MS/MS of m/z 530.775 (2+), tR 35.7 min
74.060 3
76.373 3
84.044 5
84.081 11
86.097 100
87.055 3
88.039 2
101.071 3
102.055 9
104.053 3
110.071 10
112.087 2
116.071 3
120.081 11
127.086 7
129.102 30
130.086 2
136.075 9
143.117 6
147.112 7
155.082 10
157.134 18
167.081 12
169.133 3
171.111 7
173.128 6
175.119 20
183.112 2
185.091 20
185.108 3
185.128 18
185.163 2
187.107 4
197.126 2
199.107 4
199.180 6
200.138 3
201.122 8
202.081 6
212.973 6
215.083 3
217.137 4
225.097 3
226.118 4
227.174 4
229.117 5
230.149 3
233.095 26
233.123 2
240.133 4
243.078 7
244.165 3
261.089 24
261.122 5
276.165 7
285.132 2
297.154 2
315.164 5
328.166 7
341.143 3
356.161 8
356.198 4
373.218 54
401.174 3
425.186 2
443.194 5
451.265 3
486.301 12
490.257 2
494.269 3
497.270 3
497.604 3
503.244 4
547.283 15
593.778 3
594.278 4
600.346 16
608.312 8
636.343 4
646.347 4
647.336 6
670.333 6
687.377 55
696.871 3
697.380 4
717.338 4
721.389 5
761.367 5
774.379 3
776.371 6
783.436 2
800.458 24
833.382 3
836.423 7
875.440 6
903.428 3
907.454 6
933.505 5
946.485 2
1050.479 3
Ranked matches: {"EMISNIPTR": "secure, 99%"}
Elemental formula: C44H77N13O15S | Calculated monoisotopic mass: 1059.5383 Da | Explained intensity: 52% | Bond coverage: 7 of 8 | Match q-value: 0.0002 | Protein: Amino acid transporter heavy chain SLC3A1 (SLC3A1, Q3SZF7) | Protein positions: 609-617
Fragment annotation:
- 175.119: y1
- 276.165: y2
- 373.218: y3
- 486.301: y4
- 600.346: y5
- 687.377: y6
- 800.458: y7
- 261.089: b2
- 783.436: y7-NH3
- 243.078: b2-H2O
- 356.161: b3-H2O
- 443.194: b4-H2O
- 102.055: a1
- 233.095: a2
- 171.111: internal PT-CO
- 173.128: internal IS-CO
- 183.112: internal IS-H2O
- 199.107: internal PT
- 201.122: internal IS
- 202.081: internal SN
- 297.154: internal ISN-H2O
- 315.164: internal ISN
- 74.060: immonium T
- 84.044: immonium E-H2O
- 86.097: immonium L/I
- 87.055: immonium N
- 104.053: immonium M
- 112.087: immonium R-NH3

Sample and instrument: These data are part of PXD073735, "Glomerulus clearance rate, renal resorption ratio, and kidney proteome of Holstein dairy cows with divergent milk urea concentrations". Organism(s): Bos taurus. Experimental condition: strain: German Holstein; material: kidney cortex and medulla; medium: total mixed ration, 15% crude protein. Proteolysis was carried out with trypsin. Recorded on Q Exactive HF.